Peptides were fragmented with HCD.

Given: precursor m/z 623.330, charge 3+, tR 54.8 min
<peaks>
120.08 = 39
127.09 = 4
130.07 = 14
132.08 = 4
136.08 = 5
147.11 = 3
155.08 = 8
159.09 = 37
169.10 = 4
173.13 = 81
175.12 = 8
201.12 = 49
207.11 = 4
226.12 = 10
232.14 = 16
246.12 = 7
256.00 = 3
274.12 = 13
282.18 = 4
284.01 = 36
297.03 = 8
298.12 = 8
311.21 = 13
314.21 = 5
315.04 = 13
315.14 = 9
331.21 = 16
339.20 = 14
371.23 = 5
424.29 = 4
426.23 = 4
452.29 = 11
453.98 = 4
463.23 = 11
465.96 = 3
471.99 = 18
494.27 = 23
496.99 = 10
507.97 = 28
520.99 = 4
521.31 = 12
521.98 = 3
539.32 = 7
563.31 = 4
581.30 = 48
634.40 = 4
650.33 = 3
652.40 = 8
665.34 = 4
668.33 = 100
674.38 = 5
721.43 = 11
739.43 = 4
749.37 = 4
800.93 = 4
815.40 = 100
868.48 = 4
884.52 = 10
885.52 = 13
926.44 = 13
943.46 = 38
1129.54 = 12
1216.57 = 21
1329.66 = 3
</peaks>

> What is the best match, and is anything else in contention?
SLLGPALSWQFSSYVGR
ID confidence: 0.99

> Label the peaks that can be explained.
120.08 (imm F) | 127.09 (internal GP-CO) | 136.08 (imm Y) | 155.08 (internal GP) | 159.09 (imm W) | 169.10 (internal PA) | 173.13 (a2) | 175.12 (y1) | 201.12 (b2) | 226.12 (internal GPA) | 232.14 (y2) | 246.12 (internal SW-CO) | 274.12 (internal SW) | 282.18 (internal PAL) | 314.21 (b3) | 315.14 (internal WQ) | 331.21 (y3) | 339.20 (internal LGPA) | 371.23 (b4) | 463.23 (y8-H2O^2) | 494.27 (y4) | 521.31 (b6-H2O) | 539.32 (b6) | 581.30 (y5) | 650.33 (y6-H2O) | 652.40 (b7) | 665.34 (y11^2) | 668.33 (y6) | 721.43 (b8-H2O) | 739.43 (b8) | 749.37 (y13^2) | 815.40 (y7) | 926.44 (y8-NH3) | 943.46 (y8) | 1129.54 (y9) | 1216.57 (y10) | 1329.66 (y11)

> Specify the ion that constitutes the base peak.
It is y7 at m/z 815.40: the last 7 residues (FSSYVGR), charge 1+.